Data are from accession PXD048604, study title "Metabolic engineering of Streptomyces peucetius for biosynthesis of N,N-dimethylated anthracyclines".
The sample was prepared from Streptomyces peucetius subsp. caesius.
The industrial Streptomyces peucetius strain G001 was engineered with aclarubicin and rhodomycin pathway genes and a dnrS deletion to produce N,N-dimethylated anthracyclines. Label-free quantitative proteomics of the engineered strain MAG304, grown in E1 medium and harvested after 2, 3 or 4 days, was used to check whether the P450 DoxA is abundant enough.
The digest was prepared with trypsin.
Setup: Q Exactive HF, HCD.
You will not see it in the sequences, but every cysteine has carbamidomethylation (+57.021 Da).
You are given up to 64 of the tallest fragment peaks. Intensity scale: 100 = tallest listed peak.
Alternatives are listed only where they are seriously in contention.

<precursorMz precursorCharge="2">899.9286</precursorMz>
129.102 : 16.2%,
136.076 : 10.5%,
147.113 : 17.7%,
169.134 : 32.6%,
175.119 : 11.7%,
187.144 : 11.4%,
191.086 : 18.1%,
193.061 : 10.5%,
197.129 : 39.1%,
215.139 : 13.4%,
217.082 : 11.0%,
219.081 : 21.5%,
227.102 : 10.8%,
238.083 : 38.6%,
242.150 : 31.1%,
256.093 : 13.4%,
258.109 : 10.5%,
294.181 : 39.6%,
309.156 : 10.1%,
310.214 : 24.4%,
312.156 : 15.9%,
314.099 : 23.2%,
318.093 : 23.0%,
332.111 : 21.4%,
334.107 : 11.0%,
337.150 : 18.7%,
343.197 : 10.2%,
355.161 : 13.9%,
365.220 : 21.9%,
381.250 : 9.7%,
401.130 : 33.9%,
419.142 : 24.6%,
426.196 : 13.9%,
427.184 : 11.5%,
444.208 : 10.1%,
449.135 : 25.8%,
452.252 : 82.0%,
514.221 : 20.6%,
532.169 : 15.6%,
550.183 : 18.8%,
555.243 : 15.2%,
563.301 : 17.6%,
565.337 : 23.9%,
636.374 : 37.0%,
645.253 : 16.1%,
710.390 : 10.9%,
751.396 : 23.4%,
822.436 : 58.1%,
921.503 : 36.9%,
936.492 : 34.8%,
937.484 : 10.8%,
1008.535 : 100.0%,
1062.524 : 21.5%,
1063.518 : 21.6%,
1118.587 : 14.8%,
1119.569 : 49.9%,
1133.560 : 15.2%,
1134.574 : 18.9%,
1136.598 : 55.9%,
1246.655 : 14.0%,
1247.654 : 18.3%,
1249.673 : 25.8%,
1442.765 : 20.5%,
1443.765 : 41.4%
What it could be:
1. MSDDTLQSVADAISAFK, 0.99
PTMs: none
Molecular formula: C76H123N19O29S
Mass error: -1.6 ppm
Share of listed intensity explained: 62%
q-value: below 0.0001
Measured neutral mass: 1797.843 Da
Order not shown by the fragments: M1-S2
Annotation:
y1-18: 129.10
y1: 147.11
int TL-28: 187.14
a2: 191.09
int TL-18: 197.13
int TL: 215.14
int DT: 217.08
b2: 219.08
int LQ: 242.15
int ADA: 258.11
y2: 294.18
int DDT-18: 314.10
int SDD: 318.09
int DDT: 332.11
b3: 334.11
int TLQ: 343.20
y3: 365.22
int SDDT: 419.14
b4: 449.14
y4: 452.25
b5-18: 532.17
b5: 550.18
y5: 565.34
y6: 636.37
b6-18: 645.25
y7: 751.40
y8: 822.44
y9: 921.50
y10: 1008.54
y11-18: 1118.59
y11-17: 1119.57
y11: 1136.60
y12: 1249.67